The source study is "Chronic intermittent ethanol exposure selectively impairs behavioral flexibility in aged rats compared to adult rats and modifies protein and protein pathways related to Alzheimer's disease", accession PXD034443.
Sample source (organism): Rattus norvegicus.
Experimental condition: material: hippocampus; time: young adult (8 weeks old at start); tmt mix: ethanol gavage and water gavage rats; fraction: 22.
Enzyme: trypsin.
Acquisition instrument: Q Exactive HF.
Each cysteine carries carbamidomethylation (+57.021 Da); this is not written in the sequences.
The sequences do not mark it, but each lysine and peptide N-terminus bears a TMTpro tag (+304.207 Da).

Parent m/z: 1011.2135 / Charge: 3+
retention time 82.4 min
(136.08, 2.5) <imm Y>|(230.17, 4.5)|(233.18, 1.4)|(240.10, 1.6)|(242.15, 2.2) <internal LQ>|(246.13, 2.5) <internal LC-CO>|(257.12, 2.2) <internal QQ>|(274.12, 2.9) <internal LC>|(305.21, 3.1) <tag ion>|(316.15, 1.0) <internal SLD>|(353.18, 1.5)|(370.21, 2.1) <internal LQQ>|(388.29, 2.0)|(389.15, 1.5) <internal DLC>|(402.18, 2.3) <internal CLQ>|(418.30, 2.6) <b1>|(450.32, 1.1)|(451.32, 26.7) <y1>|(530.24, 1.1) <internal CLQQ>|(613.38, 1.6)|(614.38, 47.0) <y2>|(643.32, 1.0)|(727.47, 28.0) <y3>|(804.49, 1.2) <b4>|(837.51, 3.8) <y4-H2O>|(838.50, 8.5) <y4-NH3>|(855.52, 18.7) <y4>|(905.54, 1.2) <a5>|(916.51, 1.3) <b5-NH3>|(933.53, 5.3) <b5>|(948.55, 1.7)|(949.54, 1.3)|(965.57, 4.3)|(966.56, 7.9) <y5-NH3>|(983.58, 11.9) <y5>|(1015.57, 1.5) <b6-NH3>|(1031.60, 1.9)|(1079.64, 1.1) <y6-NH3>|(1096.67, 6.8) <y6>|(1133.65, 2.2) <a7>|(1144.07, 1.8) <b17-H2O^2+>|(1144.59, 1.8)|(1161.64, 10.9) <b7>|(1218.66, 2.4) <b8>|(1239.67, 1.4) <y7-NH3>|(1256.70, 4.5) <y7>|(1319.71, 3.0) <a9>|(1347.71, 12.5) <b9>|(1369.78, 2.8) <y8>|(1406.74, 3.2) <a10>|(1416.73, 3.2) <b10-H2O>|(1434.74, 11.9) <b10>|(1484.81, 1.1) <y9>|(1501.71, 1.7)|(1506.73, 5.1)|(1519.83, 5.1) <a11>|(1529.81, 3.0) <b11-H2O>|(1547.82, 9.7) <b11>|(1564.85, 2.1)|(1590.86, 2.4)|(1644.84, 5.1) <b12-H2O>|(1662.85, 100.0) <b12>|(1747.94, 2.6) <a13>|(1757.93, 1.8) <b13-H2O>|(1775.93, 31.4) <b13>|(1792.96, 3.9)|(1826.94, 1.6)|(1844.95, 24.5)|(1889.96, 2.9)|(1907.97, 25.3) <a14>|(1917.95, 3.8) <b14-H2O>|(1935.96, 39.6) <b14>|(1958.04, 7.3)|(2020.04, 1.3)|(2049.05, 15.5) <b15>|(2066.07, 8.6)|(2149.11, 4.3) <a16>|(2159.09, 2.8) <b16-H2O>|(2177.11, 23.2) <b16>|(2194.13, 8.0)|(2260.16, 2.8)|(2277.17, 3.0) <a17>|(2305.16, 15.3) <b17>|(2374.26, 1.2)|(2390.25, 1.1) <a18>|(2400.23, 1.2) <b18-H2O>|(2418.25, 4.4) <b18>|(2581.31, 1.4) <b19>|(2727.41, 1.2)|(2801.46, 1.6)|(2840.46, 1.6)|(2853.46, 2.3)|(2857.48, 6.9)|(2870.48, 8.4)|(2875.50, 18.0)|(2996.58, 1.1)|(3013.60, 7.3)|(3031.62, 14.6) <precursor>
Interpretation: ITREEVEGESLDLCLQQLYK 99%
Elemental formula: C120[13C]14H221N29[15N]4O43S; Calculated mass: 3030.6193 Da; Intensity explained: 79%; Cleavages seen: 16 of 19; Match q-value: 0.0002; Measured neutral mass: 3030.619 Da